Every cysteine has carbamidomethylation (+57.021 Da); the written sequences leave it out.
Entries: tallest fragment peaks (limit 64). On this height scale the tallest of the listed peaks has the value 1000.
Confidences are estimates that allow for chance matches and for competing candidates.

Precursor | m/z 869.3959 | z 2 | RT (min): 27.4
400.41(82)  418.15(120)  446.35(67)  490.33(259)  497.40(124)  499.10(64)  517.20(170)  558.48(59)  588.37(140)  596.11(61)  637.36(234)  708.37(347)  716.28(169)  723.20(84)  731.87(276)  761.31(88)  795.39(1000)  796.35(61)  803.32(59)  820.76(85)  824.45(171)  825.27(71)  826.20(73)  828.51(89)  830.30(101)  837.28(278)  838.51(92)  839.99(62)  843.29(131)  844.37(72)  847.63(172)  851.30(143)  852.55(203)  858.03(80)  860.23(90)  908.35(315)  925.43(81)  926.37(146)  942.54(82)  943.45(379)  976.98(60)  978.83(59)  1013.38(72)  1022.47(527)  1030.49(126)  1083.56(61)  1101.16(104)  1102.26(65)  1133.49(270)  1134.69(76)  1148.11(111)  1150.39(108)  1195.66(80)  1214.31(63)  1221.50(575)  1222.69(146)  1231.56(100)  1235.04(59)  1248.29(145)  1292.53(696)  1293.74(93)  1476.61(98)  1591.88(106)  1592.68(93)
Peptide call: DCGLAAQNLSAM(ox)DLDK (0.99)
PTMs: oxidation on M12 | Matched intensity: 69% | Bond coverage: 12 of 15 | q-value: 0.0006 | Protein: protein-synthesizing GTPase (Tb11.01.4830, Q382L1) | Position in protein: 23-38 | Organism: Trypanosoma brucei | Measured neutral mass: 1736.777 Da | Order not fixed by the main ion series: D1-C2, G3-L4, D13-L14
Labelled peaks: 795.39 (y7), 1292.53 (y12), 1221.50 (y11), 1022.47 (y9), 943.45 (b9), 708.37 (y6), 908.35 (y8), 731.87 (y14++), 1133.49 (y10-NH3), 490.33 (y4), 637.36 (y5), 517.20 (b5), 716.28 (b7), 926.37 (b9-NH3), 1222.69 (y11 M+1), 1248.29 (b12), 588.37 (b6), 1030.49 (b10), 418.15 (a4), 1150.39 (y10), 1591.88 (b15), 830.30 (b8), 1231.56 (b12-NH3), 1476.61 (b14), 860.23 (p-H2O++), 925.43 (b9-H2O), 1134.69 (y10-NH3 M+1), 1013.38 (b10-NH3), 499.10 (b5-H2O), 1083.56 (b11-H2O), 796.35 (y7 M+1)

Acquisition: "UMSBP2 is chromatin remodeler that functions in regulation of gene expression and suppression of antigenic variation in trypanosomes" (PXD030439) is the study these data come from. The sample was prepared from Trypanosoma brucei. Conditions of this sample: material: cell lysate; treatment: affinity pull-down with TbUMSBP2 bait; extract: high-salt eluate, SDS-PAGE gel band, tryptic digest. Digestion: trypsin. Instrument: LTQ Orbitrap, CID. Expect fragment mass errors of up to 0.5 m/z.